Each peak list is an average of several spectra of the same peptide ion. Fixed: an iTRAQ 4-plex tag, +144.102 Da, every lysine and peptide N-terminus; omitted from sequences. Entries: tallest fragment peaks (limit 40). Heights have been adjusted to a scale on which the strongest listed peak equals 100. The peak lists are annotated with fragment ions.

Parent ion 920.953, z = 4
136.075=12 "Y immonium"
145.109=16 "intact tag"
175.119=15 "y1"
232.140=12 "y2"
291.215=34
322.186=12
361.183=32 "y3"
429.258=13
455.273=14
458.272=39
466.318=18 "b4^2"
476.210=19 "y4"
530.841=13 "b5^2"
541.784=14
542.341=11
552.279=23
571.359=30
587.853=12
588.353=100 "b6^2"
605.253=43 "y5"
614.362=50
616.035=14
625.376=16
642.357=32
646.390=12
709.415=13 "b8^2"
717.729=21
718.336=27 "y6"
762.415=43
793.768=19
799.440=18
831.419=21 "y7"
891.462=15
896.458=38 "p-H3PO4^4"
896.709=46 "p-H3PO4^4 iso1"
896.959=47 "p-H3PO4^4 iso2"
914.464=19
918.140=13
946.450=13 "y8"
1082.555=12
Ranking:
1. KKLEEDLESNKY(+79.97)DIDEEDLLEDEGR (confidence 0.60)
2. KKLEEDLES(+79.97)NKYDIDEEDLLEDEGR (confidence 0.35)

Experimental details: This one is from Plasmodium falciparum. Ions fragmented via HCD.